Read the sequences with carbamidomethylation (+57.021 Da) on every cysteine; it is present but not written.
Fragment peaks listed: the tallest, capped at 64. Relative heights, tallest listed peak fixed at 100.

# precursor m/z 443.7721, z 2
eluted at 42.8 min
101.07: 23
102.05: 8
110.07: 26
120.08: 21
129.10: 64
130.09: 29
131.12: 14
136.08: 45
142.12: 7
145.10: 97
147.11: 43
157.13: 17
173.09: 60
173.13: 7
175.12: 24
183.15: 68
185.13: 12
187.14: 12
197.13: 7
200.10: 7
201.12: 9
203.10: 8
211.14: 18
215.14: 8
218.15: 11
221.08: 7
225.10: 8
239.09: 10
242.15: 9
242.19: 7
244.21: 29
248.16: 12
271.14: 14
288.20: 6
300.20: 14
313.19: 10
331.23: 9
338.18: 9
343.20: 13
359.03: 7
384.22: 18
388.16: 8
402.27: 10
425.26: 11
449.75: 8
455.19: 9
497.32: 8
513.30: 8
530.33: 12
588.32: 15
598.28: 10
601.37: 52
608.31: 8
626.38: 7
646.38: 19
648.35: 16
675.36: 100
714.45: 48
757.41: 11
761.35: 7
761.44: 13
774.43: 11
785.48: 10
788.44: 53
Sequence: TALAQALAK, probability 99%
Modified residues: none; Molecular formula: C39H71N11O12; Matched intensity: 41%; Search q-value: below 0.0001; Protein: RuvB-like helicase (EHI_040360, C4M2G5); Protein positions: 77-85; Protein's organism: Entamoeba histolytica; Observed mass: 885.530 Da; Stretches of unproven order: none
Matched peaks:
- 101.07: imm(Q)
- 129.10: y1-H2O
- 130.09: y1-NH3
- 145.10: a2
- 147.11: y1
- 173.09: b2
- 201.12: y2-NH3
- 218.15: y2
- 271.14: internal AQA
- 313.19: internal LAQ
- 331.23: y3
- 384.22: internal ALAQ
- 402.27: y4
- 513.30: y5-NH3
- 530.33: y5
- 601.37: y6
- 714.45: y7
- 785.48: y8

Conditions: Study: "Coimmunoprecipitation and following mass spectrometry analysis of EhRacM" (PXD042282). The sample was prepared from Entamoeba histolytica HM-1:IMSS. The sample: strain: HM-1:IMSS; material: trophozoites; genotype: HA-EhRacM overexpression; treatment: DSP crosslinking; medium: BIS medium; extract: anti-HA co-immunoprecipitation eluate. enzyme=trypsin. The data come from Orbitrap Fusion Lumos.